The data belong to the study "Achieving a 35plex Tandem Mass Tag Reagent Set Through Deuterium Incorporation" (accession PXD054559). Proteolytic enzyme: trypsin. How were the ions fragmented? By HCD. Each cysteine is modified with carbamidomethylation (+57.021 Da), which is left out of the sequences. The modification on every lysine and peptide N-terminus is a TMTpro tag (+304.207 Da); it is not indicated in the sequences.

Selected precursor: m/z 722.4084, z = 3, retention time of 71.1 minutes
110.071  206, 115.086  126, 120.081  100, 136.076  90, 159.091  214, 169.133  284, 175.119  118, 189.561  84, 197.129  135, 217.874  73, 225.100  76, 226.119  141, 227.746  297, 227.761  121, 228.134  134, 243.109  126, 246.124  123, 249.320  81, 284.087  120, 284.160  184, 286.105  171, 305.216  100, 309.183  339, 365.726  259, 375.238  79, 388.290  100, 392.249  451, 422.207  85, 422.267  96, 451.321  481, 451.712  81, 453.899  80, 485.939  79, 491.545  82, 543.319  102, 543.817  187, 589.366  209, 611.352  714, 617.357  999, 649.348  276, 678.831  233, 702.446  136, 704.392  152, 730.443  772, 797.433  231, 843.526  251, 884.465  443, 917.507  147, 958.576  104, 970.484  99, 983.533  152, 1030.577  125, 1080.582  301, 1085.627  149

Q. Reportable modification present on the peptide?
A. None to report.

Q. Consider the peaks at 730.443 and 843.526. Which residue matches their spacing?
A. The separation is 113.083, consistent with leucine or isoleucine (L/I) at residue mass 113.084.

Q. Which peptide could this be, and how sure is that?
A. {"SPQLLNQPVSWCK": 0.99}

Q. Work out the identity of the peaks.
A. y(1) at 451.321; y(2) at 611.352; y(3) at 797.433; y(4) at 884.465; y(5) at 983.533; y(6) at 1080.582; b(1) at 392.249; b(3) at 617.357; b(4) at 730.443; b(5) at 843.526; b(7) at 1085.627; a(3) at 589.366; a(4) at 702.446; internal-PV-CO at 169.133; internal-PV at 197.129; internal-PQ at 226.119; internal-LN at 228.134; internal-NQ at 243.109; internal-PVS at 284.160; W immonium at 159.091; intact tag at 305.216

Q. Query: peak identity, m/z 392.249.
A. mz=392.249; ion=b(1); description=the first residue (S), charge 1+